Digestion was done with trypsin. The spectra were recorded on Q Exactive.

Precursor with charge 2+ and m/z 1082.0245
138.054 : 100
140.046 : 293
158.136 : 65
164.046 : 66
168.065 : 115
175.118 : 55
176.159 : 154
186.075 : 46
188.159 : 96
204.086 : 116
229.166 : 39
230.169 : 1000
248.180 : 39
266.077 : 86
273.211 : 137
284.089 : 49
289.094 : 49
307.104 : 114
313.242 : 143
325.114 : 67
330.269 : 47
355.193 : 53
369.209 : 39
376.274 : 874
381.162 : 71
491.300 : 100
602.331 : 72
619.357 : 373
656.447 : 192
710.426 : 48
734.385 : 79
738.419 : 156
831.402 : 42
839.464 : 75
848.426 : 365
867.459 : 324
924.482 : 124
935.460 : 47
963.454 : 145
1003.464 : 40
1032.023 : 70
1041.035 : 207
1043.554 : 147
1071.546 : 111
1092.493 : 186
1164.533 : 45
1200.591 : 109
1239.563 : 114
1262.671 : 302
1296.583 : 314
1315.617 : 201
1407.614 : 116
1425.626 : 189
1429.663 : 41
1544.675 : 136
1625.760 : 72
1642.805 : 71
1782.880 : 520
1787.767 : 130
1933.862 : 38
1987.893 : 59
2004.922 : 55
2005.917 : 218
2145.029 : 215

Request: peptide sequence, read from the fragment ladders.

For the precursor at m/z 1082.0245 in charge state 2+, the neutral mass is 2162.034 Da.

y ladder as read from the C-terminus, with water plus a proton (19.018) as the base:
y1 376.274: +357.256 = K(+229.16)
y2 491.300: +115.026 = D
y3 619.357: +128.057 = Q
y4 734.385: +115.028 = D
y5 848.426: +114.041 = N
y6 963.454: +115.028 = D
y7 1092.493: +129.039 = E
y8 1239.563: +147.070 = F
y9 1296.583: +57.020 = G
y10 1425.626: +129.043 = E
y11 1782.880: +357.254 = K(+229.16)
From the last y ion up to MH+: 380.16 = C(+47.98) with the terminal +229.16

b-ion series, N-terminus onward, starting at 1.007 (a proton):
b1 381.162: +380.155 = C(+47.98) with the terminal +229.16
b2 738.419: +357.257 = K(+229.16)
b3 867.459: +129.040 = E
b4 924.482: +57.023 = G
b5 1071.546: +147.064 = F
b6 1200.591: +129.045 = E
b7 1315.617: +115.026 = D
b8 1429.663: +114.046 = N
b9 1544.675: +115.012 = D
b11 1787.767: +243.092 = a gap (could be D + Q, or E + N, or G + W, in either order)
What remains between the final b ion and the whole peptide (MH+, less water)? 357.26 = K(+229.16)

For the matched peptide, (+229.16)-C(+47.98)K(+229.16)EGFEDNDQDK(+229.16), the calculated mass is 2162.041 Da.

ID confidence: 90%
Marked peaks: [(230.169, "tag ion"), (376.274, "y1"), (381.162, "b1"), (491.300, "y2"), (602.331, "y3-NH3"), (619.357, "y3"), (710.426, "a2"), (734.385, "y4"), (738.419, "b2"), (831.402, "y5-NH3"), (839.464, "a3"), (848.426, "y5"), (867.459, "b3"), (924.482, "b4"), (963.454, "y6"), (1043.554, "a5"), (1071.546, "b5"), (1092.493, "y7"), (1200.591, "b6"), (1239.563, "y8"), (1296.583, "y9"), (1315.617, "b7"), (1407.614, "y10-H2O"), (1425.626, "y10"), (1429.663, "b8"), (1544.675, "b9"), (1782.880, "y11"), (1787.767, "b11")]